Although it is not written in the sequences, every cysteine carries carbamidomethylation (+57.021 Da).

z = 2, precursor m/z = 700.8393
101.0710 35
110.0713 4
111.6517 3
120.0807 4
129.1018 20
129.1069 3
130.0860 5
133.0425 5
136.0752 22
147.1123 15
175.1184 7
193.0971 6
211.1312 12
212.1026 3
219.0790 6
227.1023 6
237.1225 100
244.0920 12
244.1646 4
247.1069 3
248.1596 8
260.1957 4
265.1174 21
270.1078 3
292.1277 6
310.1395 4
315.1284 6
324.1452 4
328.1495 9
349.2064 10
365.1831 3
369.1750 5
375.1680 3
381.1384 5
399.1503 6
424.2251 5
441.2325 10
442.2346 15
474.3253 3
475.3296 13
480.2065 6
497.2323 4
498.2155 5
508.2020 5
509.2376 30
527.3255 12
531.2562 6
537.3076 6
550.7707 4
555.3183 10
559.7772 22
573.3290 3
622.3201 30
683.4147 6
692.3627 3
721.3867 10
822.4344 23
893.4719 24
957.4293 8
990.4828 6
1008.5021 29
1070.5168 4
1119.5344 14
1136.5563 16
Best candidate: TYQDATVICTTK (0.99)
Modifications: only the fixed ones
Calculated monoisotopic mass: 1399.6653 Da
Bonds covered: 10 of 11
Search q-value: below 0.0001
Precursor neutral mass: 1399.664 Da
Order not fixed by the main ion series: T1-Y2
Peak identities:
a2 237.1225
imm(Q) 101.0710
y5 622.3201
y4 509.2376
y9 1008.5021
y8 893.4719
y7 822.4344
imm(Y) 136.0752
y10-H2O²⁺ 559.7772
b2 265.1174
y1-H2O 129.1018
y10 1136.5563
y1 147.1123
y10-NH3 1119.5344
internal QD 244.0920
y6 721.3867
y3 349.2064
y2 248.1596
internal YQ 292.1277
a4 480.2065
internal QDA 315.1284
y9-H2O 990.4828
y1-NH3 130.0860
b4 508.2020
imm(C(cam)) 133.0425
b2-H2O 247.1069
a3 365.1831
b3-H2O 375.1680

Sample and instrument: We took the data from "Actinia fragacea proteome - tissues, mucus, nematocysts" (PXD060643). Organism of origin: Actinia fragacea. Enzyme: trypsin. The instrument used was Q Exactive HF.